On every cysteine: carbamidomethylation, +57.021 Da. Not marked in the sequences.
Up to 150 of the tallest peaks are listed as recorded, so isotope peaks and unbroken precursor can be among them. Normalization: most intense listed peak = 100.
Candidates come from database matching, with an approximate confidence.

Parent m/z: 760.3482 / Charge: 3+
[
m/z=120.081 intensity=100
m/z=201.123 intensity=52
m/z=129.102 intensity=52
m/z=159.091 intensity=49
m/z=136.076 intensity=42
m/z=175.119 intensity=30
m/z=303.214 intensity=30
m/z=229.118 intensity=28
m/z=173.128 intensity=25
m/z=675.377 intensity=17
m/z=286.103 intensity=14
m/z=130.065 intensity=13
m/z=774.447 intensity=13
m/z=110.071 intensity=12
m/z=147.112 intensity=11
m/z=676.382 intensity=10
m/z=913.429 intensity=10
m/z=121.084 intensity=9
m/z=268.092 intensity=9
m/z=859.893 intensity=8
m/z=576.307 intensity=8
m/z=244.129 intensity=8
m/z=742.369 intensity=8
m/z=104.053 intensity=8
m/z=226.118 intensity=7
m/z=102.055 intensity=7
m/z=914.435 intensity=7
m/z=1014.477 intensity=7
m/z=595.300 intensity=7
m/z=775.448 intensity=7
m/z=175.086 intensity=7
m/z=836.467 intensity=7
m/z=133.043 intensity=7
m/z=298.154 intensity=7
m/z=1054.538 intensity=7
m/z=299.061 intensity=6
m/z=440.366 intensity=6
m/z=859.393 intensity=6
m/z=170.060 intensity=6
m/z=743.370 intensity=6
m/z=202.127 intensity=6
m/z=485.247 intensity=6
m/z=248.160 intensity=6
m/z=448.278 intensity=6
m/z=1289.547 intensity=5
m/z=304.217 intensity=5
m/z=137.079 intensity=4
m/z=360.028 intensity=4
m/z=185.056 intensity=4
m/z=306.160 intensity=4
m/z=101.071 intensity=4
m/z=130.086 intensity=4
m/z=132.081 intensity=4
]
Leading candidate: DLFWKGDKDCTGNFCLFR, high
PTMs: only the fixed ones
Chemical formula: C102H147N27O29S2
Explained intensity: 49%
Bonds covered: 8 of 17
Fragment annotation: imm. F 120.081 | imm. F isotope 121.084 | imm. C(cam) 133.043 | imm. W 159.091 | y1 175.119 | a2 201.123 | a2 isotope 202.127 | b2 229.118 | internal DK 244.129 | y4^2 298.154 | y4 595.300 | y5 742.369 | y5 isotope 743.370 | y14^2 859.393 | y14^2 isotope 859.893 | y7 913.429 | y7 isotope 914.435 | y8 1014.477 | y10 1289.547

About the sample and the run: Organism of origin: Rattus norvegicus. Scent marks, urine or clitoral gland extracts diluted in 25 mM ammonium bicarbonate, in-solution trypsin digestion; nanoLC C18 (50 cm) 3-40% acetonitrile gradient, Q Exactive or Q Exactive HF, DDA top-10 HCD, label-free quantification. Sample conditions: method: nanoLC-MS/MS, data-dependent acquisition, label-free. Cleaved with trypsin.